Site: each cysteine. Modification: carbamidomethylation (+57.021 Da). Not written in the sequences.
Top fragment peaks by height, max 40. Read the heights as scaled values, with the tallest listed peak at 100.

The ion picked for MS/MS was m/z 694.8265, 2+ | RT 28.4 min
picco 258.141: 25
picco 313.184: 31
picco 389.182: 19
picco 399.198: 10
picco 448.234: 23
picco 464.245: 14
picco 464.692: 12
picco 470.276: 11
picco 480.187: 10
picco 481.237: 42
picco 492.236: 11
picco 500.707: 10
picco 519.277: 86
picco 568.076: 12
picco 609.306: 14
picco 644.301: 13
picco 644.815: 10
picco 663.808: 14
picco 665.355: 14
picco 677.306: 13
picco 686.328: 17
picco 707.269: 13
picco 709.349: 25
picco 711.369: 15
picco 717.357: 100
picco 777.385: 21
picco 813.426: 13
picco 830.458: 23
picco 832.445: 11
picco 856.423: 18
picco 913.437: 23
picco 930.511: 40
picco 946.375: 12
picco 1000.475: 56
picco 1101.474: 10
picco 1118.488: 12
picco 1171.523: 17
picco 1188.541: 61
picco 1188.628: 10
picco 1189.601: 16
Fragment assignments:
ion	m/z
b3	258.141
b4	389.182
y4	464.245
y10-NH3^2	492.236
y13^2	644.301
parent-NH3^2	686.328
y7	709.349
y8	856.423
y9	913.437
y10	1000.475
y12-NH3	1171.523
y12	1188.541
Top hit: TVGMSGFTGSGYPK - confident, 99%
Modified residues: none | Elemental formula: C61H93N15O20S | Explained intensity: 33% | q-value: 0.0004 | Protein: Succinyl-CoA:coenzyme A transferase (CCNA_03840, A0A0H3CG62) | Residues: 40-53 | Observed mass: 1387.638 Da | Residues the ladder does not order: T8-S10, G11-K14

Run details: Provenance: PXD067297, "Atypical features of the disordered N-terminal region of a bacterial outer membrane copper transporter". Taxonomy: Caulobacter vibrioides NA1000. Sample details: strain: NA1000; medium: PYE. The enzyme used for digestion was trypsin. Spectra were acquired on timsTOF Pro.